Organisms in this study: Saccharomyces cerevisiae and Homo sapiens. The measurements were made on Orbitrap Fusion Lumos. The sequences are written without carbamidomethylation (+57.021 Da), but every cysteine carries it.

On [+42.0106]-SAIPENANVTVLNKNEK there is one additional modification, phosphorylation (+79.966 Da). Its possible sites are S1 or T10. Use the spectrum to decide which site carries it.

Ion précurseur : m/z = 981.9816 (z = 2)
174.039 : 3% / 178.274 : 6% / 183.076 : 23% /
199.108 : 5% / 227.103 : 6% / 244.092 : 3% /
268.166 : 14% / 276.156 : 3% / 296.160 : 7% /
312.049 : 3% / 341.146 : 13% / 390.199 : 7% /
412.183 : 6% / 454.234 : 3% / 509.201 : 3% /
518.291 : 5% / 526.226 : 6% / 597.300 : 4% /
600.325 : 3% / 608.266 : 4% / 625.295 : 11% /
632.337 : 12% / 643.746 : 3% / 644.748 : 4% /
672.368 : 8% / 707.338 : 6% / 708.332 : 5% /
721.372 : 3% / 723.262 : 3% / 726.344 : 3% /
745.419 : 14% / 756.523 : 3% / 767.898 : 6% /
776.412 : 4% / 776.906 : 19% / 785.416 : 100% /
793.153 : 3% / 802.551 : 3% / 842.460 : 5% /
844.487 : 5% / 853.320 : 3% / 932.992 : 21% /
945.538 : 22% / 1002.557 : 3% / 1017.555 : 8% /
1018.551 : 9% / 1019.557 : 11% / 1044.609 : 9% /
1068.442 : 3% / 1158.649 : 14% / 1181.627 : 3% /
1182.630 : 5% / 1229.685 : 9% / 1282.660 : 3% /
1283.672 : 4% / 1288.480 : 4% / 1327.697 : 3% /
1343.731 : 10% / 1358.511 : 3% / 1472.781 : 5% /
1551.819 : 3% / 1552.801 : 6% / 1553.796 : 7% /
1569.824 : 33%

The site is S1, that is, [+42.0106]-S[+79.9663]AIPENANVTVLNKNEK. Ion(s) y(14)++ at 785.416, y(8)+ at 945.538 and y(14)+ at 1569.824: match for S1, no match for T10.

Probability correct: 0.99
Peaks accounted for:
785.416: y(14)++
1569.824: y(14)+
183.076: b(2)-H3PO4+
945.538: y(8)+
932.992: precursor-H3PO4++
776.906: y(14)-NH3++
745.419: y(6)+
1158.649: y(10)+
341.146: internal PEN
632.337: y(5)+
625.295: internal PENANV
1343.731: y(12)+
1229.685: y(11)+
1044.609: y(9)+
672.368: y(12)++
390.199: y(3)+
296.160: b(3)-H3PO4+
1553.796: y(14)-NH3+ isotope
1552.801: y(14)-NH3+
227.103: internal PE
526.226: internal PENAN
707.338: b(7)-H3PO4+
412.183: internal PENA
1472.781: y(13)+
708.332: b(7)-H3PO4+ isotope
844.487: y(7)+
199.108: internal PE-CO
518.291: y(4)+
776.412: y(14)-H2O++
276.156: y(2)+
454.234: internal IPEN
1551.819: y(14)-H2O+
244.092: internal EN